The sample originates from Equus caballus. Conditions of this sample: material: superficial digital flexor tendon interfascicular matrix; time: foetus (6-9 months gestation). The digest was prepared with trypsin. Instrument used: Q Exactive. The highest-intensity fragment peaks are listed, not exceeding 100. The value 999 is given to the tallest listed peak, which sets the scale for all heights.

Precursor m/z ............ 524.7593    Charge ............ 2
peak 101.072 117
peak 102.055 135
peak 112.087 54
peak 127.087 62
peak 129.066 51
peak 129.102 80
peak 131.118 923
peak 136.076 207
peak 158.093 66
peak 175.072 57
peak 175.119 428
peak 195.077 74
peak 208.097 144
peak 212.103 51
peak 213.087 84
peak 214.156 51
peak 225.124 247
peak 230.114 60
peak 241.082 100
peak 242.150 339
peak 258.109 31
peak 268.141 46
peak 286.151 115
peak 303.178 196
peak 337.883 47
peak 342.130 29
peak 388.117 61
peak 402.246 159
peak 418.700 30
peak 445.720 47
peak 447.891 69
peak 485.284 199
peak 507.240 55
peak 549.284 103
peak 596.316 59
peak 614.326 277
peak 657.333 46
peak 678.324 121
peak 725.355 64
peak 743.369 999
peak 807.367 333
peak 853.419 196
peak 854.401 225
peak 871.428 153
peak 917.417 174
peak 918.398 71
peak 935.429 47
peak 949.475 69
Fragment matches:
101.072 Q immonium
102.055 E immonium
112.087 R-NH3 immonium
158.093 y1-NH3
175.119 y1
214.156 a2
225.124 b2-NH3
242.150 b2
286.151 y2-NH3
303.178 y2
402.246 y3
485.284 y4-CH4SO
549.284 y4
614.326 y5-CH4SO
678.324 y5
743.369 y6-CH4SO
807.367 y6
871.428 y7-CH4SO
917.417 y7-H2O
918.398 y7-NH3
935.429 y7
Best candidate: LQEEM(+15.99)VQR
Certainty: 99%
Other candidates: n/a
PTMs: oxidation on M5
Calculated mass: 1047.5019 Da
Precursor mass error: +2.1 ppm
Matched intensity: 60%
Cleavages seen: 7 of 7
Neutral mass: 1047.504 Da